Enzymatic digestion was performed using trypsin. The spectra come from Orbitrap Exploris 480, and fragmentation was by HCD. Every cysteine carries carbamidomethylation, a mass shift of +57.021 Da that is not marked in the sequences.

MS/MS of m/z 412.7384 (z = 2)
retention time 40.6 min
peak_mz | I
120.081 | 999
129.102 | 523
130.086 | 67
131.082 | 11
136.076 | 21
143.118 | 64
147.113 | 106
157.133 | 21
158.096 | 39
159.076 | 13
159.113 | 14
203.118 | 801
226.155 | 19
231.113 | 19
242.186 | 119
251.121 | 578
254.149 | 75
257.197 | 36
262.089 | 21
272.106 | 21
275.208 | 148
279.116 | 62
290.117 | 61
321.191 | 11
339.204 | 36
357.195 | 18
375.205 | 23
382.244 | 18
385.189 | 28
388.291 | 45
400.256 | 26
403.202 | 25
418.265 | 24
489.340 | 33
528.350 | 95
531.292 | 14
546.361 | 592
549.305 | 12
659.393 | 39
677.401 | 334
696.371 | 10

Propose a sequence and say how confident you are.
1. FMGTLKK: almost certain, 99%

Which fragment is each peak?
Imm-F 120.081, y1-H2O 129.102, y1-NH3 130.086, int GT-CO 131.082, y1 147.113, int GT 159.076, int LK 242.186, a2 251.121, y2-H2O 257.197, int MGT-H2O 272.106, y2 275.208, b2 279.116, int MGT 290.117, y6++ 339.204, y3 388.291, int GTLK 400.256, int MGTL 403.202, y4 489.340, y5-H2O 528.350, y5 546.361, y6-H2O 659.393, y6 677.401

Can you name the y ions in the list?
y1, y2, y3, y4, y5 and y6.

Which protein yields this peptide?
60S ribosomal protein L3 (LOC113506956, A0A7E5WYP5), residues 388 to 394.